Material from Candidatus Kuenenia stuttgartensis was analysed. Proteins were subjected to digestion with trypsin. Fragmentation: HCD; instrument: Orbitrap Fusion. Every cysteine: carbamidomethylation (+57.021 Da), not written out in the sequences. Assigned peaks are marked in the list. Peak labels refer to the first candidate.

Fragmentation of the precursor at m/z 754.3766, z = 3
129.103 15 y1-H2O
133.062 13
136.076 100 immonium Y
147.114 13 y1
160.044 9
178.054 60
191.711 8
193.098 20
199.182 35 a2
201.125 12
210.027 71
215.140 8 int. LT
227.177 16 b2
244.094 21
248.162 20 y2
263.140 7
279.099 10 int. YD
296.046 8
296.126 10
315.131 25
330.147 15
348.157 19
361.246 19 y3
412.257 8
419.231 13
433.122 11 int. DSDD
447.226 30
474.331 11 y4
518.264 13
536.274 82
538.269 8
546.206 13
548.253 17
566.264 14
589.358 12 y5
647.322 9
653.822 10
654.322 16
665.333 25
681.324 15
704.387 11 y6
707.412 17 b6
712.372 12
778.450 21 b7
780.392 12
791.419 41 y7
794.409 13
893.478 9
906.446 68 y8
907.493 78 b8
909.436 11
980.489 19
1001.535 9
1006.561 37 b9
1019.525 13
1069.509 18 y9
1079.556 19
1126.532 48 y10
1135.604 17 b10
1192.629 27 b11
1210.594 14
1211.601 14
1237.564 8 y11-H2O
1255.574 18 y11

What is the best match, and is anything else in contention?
{"IILTHEAEVEGYDSDDIITK": "high, 99%"}

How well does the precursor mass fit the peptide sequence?
Calc. m/z 754.3776, error -1.4 ppm.

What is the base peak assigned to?
mz=136.076; ion=immonium Y; description=the immonium ion of tyrosine